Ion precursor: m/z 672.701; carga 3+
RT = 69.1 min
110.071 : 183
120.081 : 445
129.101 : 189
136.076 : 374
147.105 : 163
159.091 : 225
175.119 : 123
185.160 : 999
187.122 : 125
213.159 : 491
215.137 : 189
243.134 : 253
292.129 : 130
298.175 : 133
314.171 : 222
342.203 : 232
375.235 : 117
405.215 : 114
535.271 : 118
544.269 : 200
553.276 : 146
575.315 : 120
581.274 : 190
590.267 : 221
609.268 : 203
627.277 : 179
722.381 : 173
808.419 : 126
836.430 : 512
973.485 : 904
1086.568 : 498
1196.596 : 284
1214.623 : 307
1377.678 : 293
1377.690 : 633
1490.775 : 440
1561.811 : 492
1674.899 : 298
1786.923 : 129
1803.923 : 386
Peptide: VLELAIYQLHNFAESIR 99%
Chemical formula: C93H146N24O26 | Matched intensity: 67% | Cleavages seen: 13 of 16 | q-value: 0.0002 | Neutral mass: 2015.081 Da
Assigned peaks:
110.071 : 183 [immonium H]
120.081 : 445 [immonium F]
129.101 : 189 [none]
136.076 : 374 [immonium Y]
147.105 : 163 [none]
159.091 : 225 [none]
175.119 : 123 [y1+]
185.160 : 999 [none]
187.122 : 125 [none]
213.159 : 491 [b2+]
215.137 : 189 [none]
243.134 : 253 [int(LE)]
292.129 : 130 [int(YQ)]
298.175 : 133 [none]
314.171 : 222 [int(ELA)]
342.203 : 232 [b3+]
375.235 : 117 [y3+]
405.215 : 114 [int(IYQ)]
535.271 : 118 [y9-NH3++]
544.269 : 200 [none]
553.276 : 146 [none]
575.315 : 120 [y5+]
581.274 : 190 [none]
590.267 : 221 [none]
609.268 : 203 [none]
627.277 : 179 [none]
722.381 : 173 [y6+]
808.419 : 126 [none]
836.430 : 512 [y7+]
973.485 : 904 [y8+]
1086.568 : 498 [y9+]
1196.596 : 284 [none]
1214.623 : 307 [y10+]
1377.678 : 293 [none]
1377.690 : 633 [y11+]
1490.775 : 440 [y12+]
1561.811 : 492 [y13+]
1674.899 : 298 [y14+]
1786.923 : 129 [y15-NH3+]
1803.923 : 386 [y15+]

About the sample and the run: The proteins underwent trypsin digestion.